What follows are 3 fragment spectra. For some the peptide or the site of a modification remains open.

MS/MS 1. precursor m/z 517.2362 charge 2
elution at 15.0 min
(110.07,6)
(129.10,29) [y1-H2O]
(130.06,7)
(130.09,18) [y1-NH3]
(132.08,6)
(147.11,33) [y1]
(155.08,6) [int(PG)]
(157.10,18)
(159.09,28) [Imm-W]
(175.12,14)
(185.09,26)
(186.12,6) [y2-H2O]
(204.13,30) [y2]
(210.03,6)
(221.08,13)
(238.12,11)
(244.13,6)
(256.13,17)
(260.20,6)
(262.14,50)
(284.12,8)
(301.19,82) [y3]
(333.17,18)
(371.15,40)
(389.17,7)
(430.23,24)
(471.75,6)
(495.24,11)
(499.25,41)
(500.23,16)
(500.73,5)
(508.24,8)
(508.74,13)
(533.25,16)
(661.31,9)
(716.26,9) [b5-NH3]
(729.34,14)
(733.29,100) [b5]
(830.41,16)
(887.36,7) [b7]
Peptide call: NRW[Dioxidation]EDPGK
Chance of being right: 35%
Neutral mass: 1032.458 Da

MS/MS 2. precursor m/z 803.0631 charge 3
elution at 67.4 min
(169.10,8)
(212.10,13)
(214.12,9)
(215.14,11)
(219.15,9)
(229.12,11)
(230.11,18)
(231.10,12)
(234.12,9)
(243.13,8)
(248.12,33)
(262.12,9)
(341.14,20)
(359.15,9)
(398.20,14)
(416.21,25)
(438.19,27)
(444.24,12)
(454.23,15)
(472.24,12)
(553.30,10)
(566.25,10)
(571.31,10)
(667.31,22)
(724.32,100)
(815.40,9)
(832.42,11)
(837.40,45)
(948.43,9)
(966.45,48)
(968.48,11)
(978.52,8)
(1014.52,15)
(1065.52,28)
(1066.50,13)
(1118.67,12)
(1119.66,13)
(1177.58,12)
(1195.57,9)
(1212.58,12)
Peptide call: unassigned
Neutral mass: 2406.167 Da

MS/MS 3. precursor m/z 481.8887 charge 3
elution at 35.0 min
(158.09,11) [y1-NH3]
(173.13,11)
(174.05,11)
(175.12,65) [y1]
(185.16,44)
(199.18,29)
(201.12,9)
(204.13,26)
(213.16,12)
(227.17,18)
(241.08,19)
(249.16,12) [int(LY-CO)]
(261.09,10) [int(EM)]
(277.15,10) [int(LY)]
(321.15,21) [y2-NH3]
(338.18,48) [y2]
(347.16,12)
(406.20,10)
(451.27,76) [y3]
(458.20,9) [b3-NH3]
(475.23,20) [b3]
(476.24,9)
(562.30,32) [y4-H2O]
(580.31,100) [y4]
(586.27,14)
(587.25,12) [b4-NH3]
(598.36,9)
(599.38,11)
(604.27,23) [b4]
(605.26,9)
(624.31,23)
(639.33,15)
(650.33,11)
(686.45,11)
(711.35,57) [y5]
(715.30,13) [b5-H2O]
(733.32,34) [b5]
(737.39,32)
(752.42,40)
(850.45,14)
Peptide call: KW[Dioxidation]QEEMELYR
Chance of being right: 85%
Modifications: dioxidation on W2 | Elemental formula: C63H94N16O21S | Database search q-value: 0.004 | Source protein: Apolipoprotein A-I (APOA1, P02647) | Species: Homo sapiens | Neutral mass: 1442.644 Da

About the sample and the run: Organism of origin: Homo sapiens. The peptides result from digestion with trypsin. Measured on Orbitrap Fusion Lumos (HCD).